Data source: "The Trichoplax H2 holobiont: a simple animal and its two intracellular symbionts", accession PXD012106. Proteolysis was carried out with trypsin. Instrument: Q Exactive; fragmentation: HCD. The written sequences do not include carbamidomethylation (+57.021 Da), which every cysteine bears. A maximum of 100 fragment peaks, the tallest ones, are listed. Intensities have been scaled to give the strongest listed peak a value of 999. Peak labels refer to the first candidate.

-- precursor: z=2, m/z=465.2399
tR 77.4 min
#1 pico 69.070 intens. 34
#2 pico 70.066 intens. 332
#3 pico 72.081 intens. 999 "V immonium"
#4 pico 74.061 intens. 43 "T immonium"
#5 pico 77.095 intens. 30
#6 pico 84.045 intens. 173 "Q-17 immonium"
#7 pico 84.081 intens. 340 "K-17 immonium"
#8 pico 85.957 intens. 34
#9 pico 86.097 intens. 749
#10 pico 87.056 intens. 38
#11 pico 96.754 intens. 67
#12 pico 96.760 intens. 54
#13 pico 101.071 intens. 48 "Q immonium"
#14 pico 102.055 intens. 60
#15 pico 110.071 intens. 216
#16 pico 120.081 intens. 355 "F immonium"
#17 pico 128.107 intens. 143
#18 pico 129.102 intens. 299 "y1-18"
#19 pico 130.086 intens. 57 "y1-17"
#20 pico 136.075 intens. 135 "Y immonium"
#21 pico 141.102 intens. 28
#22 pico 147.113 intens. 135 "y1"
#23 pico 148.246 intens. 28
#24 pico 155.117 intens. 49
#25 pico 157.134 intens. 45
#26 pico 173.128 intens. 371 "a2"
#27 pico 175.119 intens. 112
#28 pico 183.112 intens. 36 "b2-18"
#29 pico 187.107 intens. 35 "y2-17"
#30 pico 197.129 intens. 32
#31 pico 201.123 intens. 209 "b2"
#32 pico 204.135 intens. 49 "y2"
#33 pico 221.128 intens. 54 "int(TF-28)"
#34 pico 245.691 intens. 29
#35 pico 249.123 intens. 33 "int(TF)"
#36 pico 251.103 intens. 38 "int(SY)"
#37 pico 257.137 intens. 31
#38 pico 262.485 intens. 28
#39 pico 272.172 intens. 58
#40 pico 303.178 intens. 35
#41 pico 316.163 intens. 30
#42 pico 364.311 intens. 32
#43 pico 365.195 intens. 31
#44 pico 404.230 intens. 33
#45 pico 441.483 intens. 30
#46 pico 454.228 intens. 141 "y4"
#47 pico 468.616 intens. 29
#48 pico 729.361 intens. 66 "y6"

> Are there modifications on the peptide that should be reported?
No, none to report.

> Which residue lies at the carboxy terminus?
K, that is, lysine.

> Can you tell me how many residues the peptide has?
It contains 8 residues.

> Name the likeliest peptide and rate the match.
1. VTFQSYGK (confidence 90%)

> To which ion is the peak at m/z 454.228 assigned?
Ion: y4. m/z: 454.228. Corresponds to the last 4 residues (SYGK), charge 1+.

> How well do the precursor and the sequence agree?
Theoretical m/z 465.2400; mass error -0.2 ppm.

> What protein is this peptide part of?
Acetyl-CoA carboxylase (TRIADDRAFT_22916, B3RSH2, Trichoplax adhaerens), residues 1445 to 1452.

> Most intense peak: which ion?
m/z: 72.081 | Ion: V immonium | Description: the immonium ion of valine